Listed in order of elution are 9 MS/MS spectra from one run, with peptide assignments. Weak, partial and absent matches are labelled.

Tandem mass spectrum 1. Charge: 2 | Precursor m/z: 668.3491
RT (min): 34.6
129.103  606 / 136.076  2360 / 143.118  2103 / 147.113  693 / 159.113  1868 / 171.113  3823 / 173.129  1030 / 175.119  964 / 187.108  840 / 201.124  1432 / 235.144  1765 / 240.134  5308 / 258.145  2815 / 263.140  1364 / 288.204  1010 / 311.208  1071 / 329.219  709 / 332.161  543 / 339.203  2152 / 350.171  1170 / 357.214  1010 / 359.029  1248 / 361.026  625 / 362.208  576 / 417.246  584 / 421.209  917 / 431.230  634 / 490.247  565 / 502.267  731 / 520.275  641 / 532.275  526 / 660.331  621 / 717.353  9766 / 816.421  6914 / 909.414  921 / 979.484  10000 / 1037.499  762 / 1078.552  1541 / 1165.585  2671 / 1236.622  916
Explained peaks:
y_1 +R 175.119
y_2 +I 288.204
y_3 +E 417.246
y_4 +N[Deamidated] 532.275
y_5 +Q 660.331
y_6 +G 717.353
y_7 +V 816.421
y_8 +Y 979.484
y_8 2+ 490.247
y_9 +V 1078.552
y_10 +S 1165.585
y_11 +A 1236.622
b_2 +VA 171.113
b_3 +S 258.145
b_4 +V 357.214
b_5 +Y 520.275
y_6-H2O 2+ 350.171
b_3-H2O 240.134
b_4-H2O 339.203
b_5-H2O 502.267
a_2 143.118
a_4 329.219
int(SV-CO) 159.113
int(SV) 187.108
int(VY-CO) 235.144
int(VY) 263.140
int(VYV) 362.208
int(ASVY) 421.209
Y immonium 136.076
Shortlist:
- VASVYVGQN[Deamidated]EIR - 0.98
Modifications: deamidation on N9 | Chemical formula: C58H94N16O20 | Calculated monoisotopic mass: 1334.6830 Da | Intensity explained: 87% | Protein: ATP-dependent zinc metalloprotease FtsH 4 (ftsH4, P73437) | Protein positions: 56-67 | Residues whose order the peaks leave open: none

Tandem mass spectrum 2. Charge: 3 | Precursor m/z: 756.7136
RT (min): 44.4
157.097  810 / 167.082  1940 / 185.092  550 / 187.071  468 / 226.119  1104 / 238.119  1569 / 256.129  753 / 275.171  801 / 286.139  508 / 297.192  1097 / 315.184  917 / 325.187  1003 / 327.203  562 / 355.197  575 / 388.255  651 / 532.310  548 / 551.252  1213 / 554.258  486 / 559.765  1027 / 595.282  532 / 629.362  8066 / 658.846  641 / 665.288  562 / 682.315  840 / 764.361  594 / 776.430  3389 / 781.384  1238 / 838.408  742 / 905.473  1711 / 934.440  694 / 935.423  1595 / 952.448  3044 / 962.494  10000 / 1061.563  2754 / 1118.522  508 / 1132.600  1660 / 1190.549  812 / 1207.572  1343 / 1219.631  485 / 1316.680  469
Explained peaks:
y_3 +GAK 275.171
y_4 +L 388.255
y_6 +GS 532.310
y_7 +P 629.362
y_7 2+ 315.184
y_8 +F 776.430
y_9 +E 905.473
y_10 +G 962.494
y_11 +V 1061.563
y_12 +A 1132.600
y_13 +S 1219.631
y_14 +P 1316.680
y_14 2+ 658.846
b_3 +GPA 226.119
b_4 +V 325.187
b_6 +N[Deamidated]N 554.258
b_7 +Q 682.315
b_8 +V 781.384
b_9 +G 838.408
b_10 +N 952.448
b_13 +PSA 1207.572
b_7-NH3 665.288
b_8-NH3 764.361
b_10-H2O 934.440
b_10-NH3 935.423
b_12-H2O 1118.522
b_13-NH3 1190.549
a_4 297.192
int(VG) 157.097
int(PS-H2O) 167.082
int(PS) 185.092
int(GE) 187.071
int(PSA-H2O) 238.119
int(PSA) 256.129
int(AVN[Deamidated]) 286.139
int(PSAV) 355.197
Shortlist:
- GPAVN[Deamidated]NQVGNPSAVGEFPGSLGAK - 0.55
- GPAVNN[Deamidated]QVGNPSAVGEFPGSLGAK - 0.40
Same sequence; the site is what is uncertain.
Protein: Phycobiliprotein ApcE (apcE, Q55544) | Protein positions: 488-511

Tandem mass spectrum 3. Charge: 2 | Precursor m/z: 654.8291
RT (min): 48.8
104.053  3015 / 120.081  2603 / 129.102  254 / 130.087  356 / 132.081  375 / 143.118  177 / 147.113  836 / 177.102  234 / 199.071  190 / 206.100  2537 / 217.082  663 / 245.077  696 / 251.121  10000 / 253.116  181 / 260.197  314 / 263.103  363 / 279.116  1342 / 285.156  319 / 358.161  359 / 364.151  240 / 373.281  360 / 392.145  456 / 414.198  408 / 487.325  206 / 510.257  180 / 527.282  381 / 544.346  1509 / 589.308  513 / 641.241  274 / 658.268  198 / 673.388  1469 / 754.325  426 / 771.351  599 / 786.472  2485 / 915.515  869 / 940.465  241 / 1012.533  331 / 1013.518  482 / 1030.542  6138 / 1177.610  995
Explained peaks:
y_1 +K 147.113
y_2 +I 260.197
y_3 +L 373.281
y_4 +N 487.325
y_5 +G 544.346
y_6 +E 673.388
y_7 +L 786.472
y_8 +E 915.515
y_9 +N[Deamidated] 1030.542
y_10 +F 1177.610
y_10 2+ 589.308
b_2 +MF 279.116
y_1-H2O 129.102
y_1-NH3 130.087
y_9-H2O 1012.533
y_9-NH3 1013.518
a_2 251.121
int(N[Deamidated]E-CO) 217.082
int(N[Deamidated]E) 245.077
int(FN[Deamidated]) 263.103
int(GNL) 285.156
int(N[Deamidated]EL) 358.161
int(FN[Deamidated]E) 392.145
int(LEGN) 414.198
M immonium 104.053
F immonium 120.081
Shortlist:
- MFN[Deamidated]ELEGNLIK - 0.99
Modifications: deamidation on N3 | Chemical formula: C58H93N13O19S | Calculated monoisotopic mass: 1307.6431 Da | Intensity explained: 86% | Protein: Heme oxygenase 1 (pbsA1, P72849) | Protein positions: 202-212 | Residues whose order the peaks leave open: none

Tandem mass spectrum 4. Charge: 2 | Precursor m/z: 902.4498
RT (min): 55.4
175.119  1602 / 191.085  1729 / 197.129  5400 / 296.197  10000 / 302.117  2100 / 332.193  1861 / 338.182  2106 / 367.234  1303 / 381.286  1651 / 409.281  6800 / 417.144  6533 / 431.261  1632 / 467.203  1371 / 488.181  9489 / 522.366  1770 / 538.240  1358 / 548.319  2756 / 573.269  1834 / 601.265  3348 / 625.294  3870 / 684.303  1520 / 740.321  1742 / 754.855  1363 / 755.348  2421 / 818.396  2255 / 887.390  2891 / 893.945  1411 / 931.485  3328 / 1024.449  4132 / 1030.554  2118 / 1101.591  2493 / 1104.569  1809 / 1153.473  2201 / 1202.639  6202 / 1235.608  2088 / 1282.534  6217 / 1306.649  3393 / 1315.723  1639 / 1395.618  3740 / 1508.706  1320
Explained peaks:
y_1 +R 175.119
y_2 +Y 338.182
y_5 +GTE 625.294
y_6 +D 740.321
y_7 +F 887.390
y_8 +H 1024.449
y_10 +EE 1282.534
y_11 +I 1395.618
y_12 +L 1508.706
y_12 2+ 754.855
b_2 +[Delta:H(2)C(2)]-IG 197.129
b_3 +V 296.197
b_4 +L 409.281
b_5 +I 522.366
a_4 381.286
p-NH3 2+ 893.945
Shortlist:
- [Delta:H(2)C(2)]-IGVLIEEHFDGTEYR - 0.90
Modifications: an acetaldehyde adduct on the N-terminus | Calculated monoisotopic mass: 1802.8839 Da | Intensity explained: 46% | Protein: Slr1854 protein (slr1854, P73605) | Protein positions: 8-22 | Residues whose order the peaks leave open: I1-G2, G11-E13

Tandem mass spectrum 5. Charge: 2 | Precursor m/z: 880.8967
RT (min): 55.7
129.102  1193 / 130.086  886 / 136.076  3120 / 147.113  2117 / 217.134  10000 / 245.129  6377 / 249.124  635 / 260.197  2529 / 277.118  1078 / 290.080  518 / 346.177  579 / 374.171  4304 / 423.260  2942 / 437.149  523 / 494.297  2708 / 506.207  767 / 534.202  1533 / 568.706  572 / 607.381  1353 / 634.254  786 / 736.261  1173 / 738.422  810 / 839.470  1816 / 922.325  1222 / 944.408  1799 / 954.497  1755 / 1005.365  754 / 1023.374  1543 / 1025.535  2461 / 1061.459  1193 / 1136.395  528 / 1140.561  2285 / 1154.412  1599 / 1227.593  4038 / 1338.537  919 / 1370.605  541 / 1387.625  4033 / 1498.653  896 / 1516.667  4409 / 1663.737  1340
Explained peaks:
y_1 +K 147.113
y_2 +L 260.197
y_3 +Y 423.260
y_4 +A 494.297
y_5 +L 607.381
y_6 +M 738.422
y_7 +T 839.470
y_8 +D 954.497
y_9 +A 1025.535
y_10 +D 1140.561
y_11 +S 1227.593
y_12 +C[Carbamidomethyl] 1387.625
y_13 +E 1516.667
y_14 +F 1663.737
b_2 +PF 245.129
b_3 +E 374.171
b_4 +C[Carbamidomethyl] 534.202
b_6 +SD 736.261
b_8 +AD 922.325
b_9 +T 1023.374
b_10 +M 1154.412
b_12 +LA 1338.537
y_1-H2O 129.102
y_1-NH3 130.086
y_12-NH3 1370.605
y_13-H2O 1498.653
b_9-H2O 1005.365
b_10-H2O 1136.395
a_2 217.134
a_3 346.177
a_4 506.207
int(FE-CO) 249.124
int(FE) 277.118
int(EC[Carbamidomethyl]) 290.080
int(FEC[Carbamidomethyl]) 437.149
Y immonium 136.076
Shortlist:
- PFEC[Carbamidomethyl]SDADTMLAYLK - 0.99
Modifications: carbamidomethylation on C4 | Chemical formula: C77H117N17O26S2 | Calculated monoisotopic mass: 1759.7797 Da | Intensity explained: 95% | Protein: Peroxiredoxin sll1621 (sll1621, P73728) | Protein positions: 159-173 | Peptide ends: one end was not made by the enzyme | Residues whose order the peaks leave open: none

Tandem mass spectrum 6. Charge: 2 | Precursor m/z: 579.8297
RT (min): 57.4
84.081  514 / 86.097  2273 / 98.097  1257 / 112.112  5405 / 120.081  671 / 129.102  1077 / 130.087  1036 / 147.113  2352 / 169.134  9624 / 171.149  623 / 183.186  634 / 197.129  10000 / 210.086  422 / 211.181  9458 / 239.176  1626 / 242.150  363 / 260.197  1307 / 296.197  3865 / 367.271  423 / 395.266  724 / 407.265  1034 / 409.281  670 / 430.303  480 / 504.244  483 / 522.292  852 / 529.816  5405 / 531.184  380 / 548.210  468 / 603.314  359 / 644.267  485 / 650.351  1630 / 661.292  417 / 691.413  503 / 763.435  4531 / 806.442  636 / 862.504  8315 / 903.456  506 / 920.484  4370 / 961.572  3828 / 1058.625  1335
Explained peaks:
y_1 +K 147.113
y_2 +I 260.197
y_4 +GI 430.303
y_6 +NF 691.413
y_7 +D 806.442
y_8 +N 920.484
b_2 +[Delta:H(2)C(2)]-VI 239.176
y_1-H2O 129.102
y_1-NH3 130.087
y_8-NH3 903.456
a_1 98.097
a_2 211.181
K-NH3 immonium 84.081
L/I immonium 86.097
F immonium 120.081
Shortlist:
- [Delta:H(2)C(2)]-VINDNFGIIK - 0.80

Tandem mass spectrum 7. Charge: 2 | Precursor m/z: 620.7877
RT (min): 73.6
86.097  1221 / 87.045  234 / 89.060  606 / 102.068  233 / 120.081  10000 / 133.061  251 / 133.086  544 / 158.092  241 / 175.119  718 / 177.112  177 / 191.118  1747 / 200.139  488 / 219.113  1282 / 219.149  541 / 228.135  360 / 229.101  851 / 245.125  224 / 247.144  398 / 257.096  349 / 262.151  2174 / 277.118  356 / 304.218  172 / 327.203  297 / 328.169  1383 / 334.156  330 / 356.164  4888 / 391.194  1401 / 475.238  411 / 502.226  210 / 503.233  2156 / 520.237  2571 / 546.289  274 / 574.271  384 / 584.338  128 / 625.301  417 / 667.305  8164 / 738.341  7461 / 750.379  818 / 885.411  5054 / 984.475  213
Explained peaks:
y_1 +R 175.119
y_2 +S 262.151
y_3 +E 391.194
y_4 +E 520.237
y_5 +F 667.305
y_5 2+ 334.156
y_6 +A 738.341
y_7 +F 885.411
y_8 +V 984.475
b_2 +C[Pyro-carbamidomethyl]L 257.096
b_3 +V 356.164
b_4 +F 503.233
b_5 +A 574.271
y_1-NH3 158.092
y_2-NH3 245.125
y_4-H2O 502.226
a_2 229.101
a_3 328.169
a_4 475.238
int(FA-CO) 191.118
int(FA) 219.113
int(VF-CO) 219.149
int(VF) 247.144
int(FE) 277.118
L/I immonium 86.097
F immonium 120.081
Shortlist:
- C[Pyro-carbamidomethyl]LVFAFEESR - 0.75

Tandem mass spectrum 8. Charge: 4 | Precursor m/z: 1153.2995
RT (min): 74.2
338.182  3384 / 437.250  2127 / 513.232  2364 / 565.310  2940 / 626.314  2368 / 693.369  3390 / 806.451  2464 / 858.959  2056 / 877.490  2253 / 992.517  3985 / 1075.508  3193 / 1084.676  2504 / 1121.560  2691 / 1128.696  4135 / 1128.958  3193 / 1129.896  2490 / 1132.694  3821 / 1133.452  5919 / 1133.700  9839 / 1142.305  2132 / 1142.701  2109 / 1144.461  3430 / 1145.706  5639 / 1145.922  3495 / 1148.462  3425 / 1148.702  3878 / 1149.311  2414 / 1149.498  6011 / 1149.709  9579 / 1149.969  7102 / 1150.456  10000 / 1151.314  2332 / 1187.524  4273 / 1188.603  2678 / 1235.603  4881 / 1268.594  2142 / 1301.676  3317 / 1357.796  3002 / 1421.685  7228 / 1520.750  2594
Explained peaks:
y_2 +YR 338.182
y_3 +V 437.250
y_4 +Q 565.310
y_5 +Q 693.369
y_6 +L 806.451
y_7 +A 877.490
y_8 +D 992.517
y_9 +E 1121.560
y_10 +N 1235.603
y_11 +W 1421.685
y_12 +V 1520.750
b_10 1075.508
b_12 +LI 1301.676
Shortlist:
- IFSAEVQGNELIPSNNVLTMDVDPDNEFVWNEDALQQVYR isolated at M+1 - 0.25
- IFSAEVQGNELIPSNNVLTMDVDPDN[Deamidated]EFVWNEDALQQVYR - 0.20
- IFSAEVQGNELIPSNN[Deamidated]VLTMDVDPDNEFVWNEDALQQVYR - 0.20
- IFSAEVQGNELIPSN[Deamidated]NVLTMDVDPDNEFVWNEDALQQVYR - 0.20
A deamidated peptide is hard to tell from a heavier isotope of the unmodified one.
Protein: NAD(P)H-quinone oxidoreductase subunit M (ndhM, P74338) | Protein positions: 12-51

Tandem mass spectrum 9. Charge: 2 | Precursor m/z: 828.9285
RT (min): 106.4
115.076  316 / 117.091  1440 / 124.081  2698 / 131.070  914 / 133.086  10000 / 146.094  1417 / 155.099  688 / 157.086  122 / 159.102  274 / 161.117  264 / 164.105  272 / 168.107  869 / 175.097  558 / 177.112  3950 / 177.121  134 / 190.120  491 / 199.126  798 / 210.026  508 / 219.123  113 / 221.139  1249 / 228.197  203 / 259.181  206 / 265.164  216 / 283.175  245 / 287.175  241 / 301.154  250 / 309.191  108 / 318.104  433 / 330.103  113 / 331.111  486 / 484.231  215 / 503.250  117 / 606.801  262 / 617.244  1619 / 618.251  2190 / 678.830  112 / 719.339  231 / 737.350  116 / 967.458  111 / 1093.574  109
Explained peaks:
b_2 +[Delta:H(2)C(2)]-IF 287.175
b_4 +TD 503.250
b_6 +FS 737.350
b_6-H2O 719.339
b_8-H2O 967.458
a_2 259.181
Shortlist:
- [Delta:H(2)C(2)]-IFTDFSFTNLELLA - 0.40

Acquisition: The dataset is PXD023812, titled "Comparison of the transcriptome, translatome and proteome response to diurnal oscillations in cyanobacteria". Material from Synechocystis sp. PCC 6803 substr. GT-I was analysed. Digestion: trypsin. Spectra were recorded on Q Exactive HF using HCD fragmentation.